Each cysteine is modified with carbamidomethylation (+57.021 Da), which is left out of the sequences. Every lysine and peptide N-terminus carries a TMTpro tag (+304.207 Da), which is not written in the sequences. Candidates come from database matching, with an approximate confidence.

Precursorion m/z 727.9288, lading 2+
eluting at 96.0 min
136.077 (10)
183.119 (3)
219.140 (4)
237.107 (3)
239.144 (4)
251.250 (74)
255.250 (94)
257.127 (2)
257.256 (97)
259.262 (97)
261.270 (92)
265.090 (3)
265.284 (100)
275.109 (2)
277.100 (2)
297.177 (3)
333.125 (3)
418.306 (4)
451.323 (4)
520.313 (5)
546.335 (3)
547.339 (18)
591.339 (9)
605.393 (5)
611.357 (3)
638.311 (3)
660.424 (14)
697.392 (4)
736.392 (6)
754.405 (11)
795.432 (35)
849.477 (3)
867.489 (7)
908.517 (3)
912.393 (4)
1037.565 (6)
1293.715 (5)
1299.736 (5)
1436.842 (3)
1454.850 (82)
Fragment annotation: y1 at 451.323 | y2 at 611.357 | y4 at 795.432 | y5 at 908.517 | y6 at 1037.565 | b1 at 418.306 | b2 at 547.339 | b3 at 660.424 | precursor at 1454.850
ID: IEIPSCK
Estimated probability: 0.90
Modifications: only the fixed ones; Theoretical neutral mass: 1453.8460 Da; Intensity explained: 20%; Backbone bonds with an ion: 5 of 6; Neutral mass: 1453.843 Da; Order not shown by the fragments: P4-S5

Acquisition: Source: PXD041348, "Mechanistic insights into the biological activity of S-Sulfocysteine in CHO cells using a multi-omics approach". The sample was sourced from Cricetulus griseus. The sample: run type: fraction series; strain: CHO-K1 GS; material: cells; extract: tryptic peptides, high pH reversed-phase fraction; fraction: fraction 3. Protein digestion was performed with trypsin. Instrument = timsTOF Pro.